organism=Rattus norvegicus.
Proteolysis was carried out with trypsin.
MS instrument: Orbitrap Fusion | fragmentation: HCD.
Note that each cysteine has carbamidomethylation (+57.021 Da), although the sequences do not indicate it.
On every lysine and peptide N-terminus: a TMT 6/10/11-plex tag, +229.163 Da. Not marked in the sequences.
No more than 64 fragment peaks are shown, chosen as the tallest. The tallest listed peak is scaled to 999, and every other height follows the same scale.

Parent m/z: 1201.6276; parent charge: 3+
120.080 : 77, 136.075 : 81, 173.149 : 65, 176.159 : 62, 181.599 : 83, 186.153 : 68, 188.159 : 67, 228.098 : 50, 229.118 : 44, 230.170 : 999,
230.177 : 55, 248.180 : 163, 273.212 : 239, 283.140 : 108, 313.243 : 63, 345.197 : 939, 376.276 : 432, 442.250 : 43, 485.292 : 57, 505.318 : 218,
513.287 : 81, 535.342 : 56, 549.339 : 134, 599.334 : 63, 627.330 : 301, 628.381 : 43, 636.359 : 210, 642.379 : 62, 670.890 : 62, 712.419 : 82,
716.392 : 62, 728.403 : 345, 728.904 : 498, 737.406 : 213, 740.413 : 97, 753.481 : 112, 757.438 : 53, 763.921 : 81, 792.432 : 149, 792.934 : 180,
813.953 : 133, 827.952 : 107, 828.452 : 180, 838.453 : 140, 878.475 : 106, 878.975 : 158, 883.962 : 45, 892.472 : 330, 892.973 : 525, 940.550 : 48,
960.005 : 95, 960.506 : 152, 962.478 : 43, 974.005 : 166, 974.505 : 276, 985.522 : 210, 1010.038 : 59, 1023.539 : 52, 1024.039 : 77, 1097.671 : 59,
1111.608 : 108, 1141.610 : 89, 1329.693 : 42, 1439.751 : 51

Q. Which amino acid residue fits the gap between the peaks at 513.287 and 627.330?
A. The gap equals 114.043 and corresponds to asparagine (N), which has a residue mass of 114.043.

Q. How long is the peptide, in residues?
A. Its length is 27 residues.

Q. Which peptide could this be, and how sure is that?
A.
  DPANIKWGDAGAEYVVESTGVFTTMEK, very high

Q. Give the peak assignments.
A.
230.17 whole tag
345.20 b1
892.97 b13^2 iso1
728.90 b9^2 iso1
376.28 y1
728.40 b9^2
892.47 b13^2
627.33 b4
974.51 b14^2 iso1
505.32 y2
737.41 y4
636.36 y3
985.52 y6
792.93 b11^2 iso1
828.45 b12^2 iso1
974.01 b14^2
792.43 b11^2
838.45 y5
549.34 b6^2
753.48 int(PANIK)
283.14 int(PAN)
827.95 b12^2
740.41 b5
1141.61 y8
712.42 a5
136.08 imm Y
763.92 b10^2
513.29 b3
120.08 imm F
1024.04 b15^2 iso1
599.33 a4
716.39 int(KWGD)
642.38 b7^2
670.89 b8^2
1097.67 b6
485.29 a3
1023.54 b15^2
883.96 b13-NH3^2
229.12 int(VE)
442.25 b2
1329.69 y10

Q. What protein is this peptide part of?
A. Glyceraldehyde-3-phosphate dehydrogenase (Gapdh, P04797), residues 79 to 105 (not unique: other genes encoding it, 2).

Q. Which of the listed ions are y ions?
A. y1, y2, y3, y4, y5, y6, y8 and y10.

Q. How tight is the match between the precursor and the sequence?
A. The calculated m/z equals 1201.6267; accordingly, the error equals +0.7 ppm.